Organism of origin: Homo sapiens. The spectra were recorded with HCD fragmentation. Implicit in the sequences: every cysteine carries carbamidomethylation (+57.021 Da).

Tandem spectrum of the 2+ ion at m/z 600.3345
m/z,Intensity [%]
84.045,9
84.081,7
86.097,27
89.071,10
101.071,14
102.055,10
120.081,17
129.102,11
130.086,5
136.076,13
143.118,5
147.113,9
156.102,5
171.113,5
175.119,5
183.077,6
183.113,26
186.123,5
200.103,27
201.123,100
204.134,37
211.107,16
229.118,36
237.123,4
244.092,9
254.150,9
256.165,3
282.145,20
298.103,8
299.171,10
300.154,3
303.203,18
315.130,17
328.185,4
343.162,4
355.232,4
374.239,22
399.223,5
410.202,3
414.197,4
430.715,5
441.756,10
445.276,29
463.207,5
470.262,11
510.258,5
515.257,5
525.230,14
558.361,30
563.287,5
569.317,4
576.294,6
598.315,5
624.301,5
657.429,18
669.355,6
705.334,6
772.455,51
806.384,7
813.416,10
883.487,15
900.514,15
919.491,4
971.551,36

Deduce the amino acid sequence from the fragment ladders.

With a charge of 2+, the precursor at m/z 600.3345 amounts to 1198.654 Da as a neutral molecule.

Reading from the C-terminal end, the y series starts at water plus a proton (19.018):
y1 147.113: +128.095 = K
y2 204.134: +57.021 = G
y3 303.203: +99.069 = V
y4 374.239: +71.036 = A
y5 445.276: +71.037 = A
y6 558.361: +113.085 = L/I
y7 657.429: +99.068 = V
y8 772.455: +115.026 = D
y9 900.514: +128.059 = Q
y10 971.551: +71.037 = A
Last y -> MH+ (whole peptide): 228.11 = a gap that may be D + L/I, or E + V, or M + P (this step gives no order)

b fragments, read from the N-terminus, starting with one proton (1.007):
b2 229.118: +228.111 = a gap that may be D + L/I, or E + V, or M + P (this step gives no order)
b3 300.154: +71.036 = A

The steps fix <228.111>AQDVLAAVGK, where a mass stands for residues that they leave open. Mass does not tell L from I, so L stands for either.

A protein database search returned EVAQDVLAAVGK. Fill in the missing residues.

The gap of 228.111 is EV, calculated 228.111.
Calculated mass 1198.656 Da; observed 1198.654 Da.

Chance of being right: 99%
Identified fragments:
mz,ion
147.113,y1
204.134,y2
303.203,y3
374.239,y4
445.276,y5
558.361,y6
657.429,y7
772.455,y8
900.514,y9
971.551,y10
229.118,b2
300.154,b3
129.102,y1-H2O
130.086,y1-NH3
186.123,y2-H2O
883.487,y9-NH3
441.756,y9-H2O++
211.107,b2-H2O
282.145,b3-H2O
410.202,b4-H2O
525.230,b5-H2O
624.301,b6-H2O
102.055,a1
201.123,a2
143.118,int. VA-CO
171.113,int. VA
200.103,int. AQ
244.092,int. QD
256.165,int. LAA
299.171,int. VAQ
315.130,int. AQD
328.185,int. DVL
343.162,int. QDV
355.232,int. VLAA
399.223,int. DVLA
414.197,int. VAQD
84.045,immonium E-H2O
84.081,immonium K-NH3
86.097,immonium L/I
101.071,immonium Q